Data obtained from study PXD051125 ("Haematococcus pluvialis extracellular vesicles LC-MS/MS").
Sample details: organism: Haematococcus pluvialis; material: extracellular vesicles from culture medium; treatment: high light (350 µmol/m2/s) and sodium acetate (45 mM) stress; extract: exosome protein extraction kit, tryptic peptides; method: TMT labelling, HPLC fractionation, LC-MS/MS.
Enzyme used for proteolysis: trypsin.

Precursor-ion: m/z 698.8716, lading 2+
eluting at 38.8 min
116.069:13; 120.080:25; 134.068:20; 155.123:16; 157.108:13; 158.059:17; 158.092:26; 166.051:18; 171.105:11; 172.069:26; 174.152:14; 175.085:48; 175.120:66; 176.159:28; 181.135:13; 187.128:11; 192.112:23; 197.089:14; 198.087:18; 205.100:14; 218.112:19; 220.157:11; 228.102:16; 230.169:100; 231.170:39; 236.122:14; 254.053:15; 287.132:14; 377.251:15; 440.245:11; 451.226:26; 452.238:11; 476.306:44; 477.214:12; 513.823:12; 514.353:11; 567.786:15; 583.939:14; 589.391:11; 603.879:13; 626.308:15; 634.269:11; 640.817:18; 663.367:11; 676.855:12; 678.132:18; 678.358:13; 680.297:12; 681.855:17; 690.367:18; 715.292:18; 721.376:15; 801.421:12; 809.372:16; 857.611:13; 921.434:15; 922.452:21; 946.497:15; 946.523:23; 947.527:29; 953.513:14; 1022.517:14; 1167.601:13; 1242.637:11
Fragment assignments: 175.120 is y1; 451.226 is y3; 680.297 is y6; 921.434 is y8; 476.306 is b2; 589.391 is b3; 946.523 is b7; 157.108 is y1-H2O; 158.092 is y1-NH3; 287.132 is y2-NH3; 690.367 is prec-NH3^2+; 120.080 is imm(F); 230.169 is intact tag
Interpretation: [TMT6plex]-FVLQGGDFER
Estimated confidence: 98%
PTMs: a TMT 6/10/11-plex tag on the N-terminus; Formula: C61[13C]4H98N15[15N]O18; Precursor mass error: -4.5 ppm; Backbone bonds with an ion: 5 of 9; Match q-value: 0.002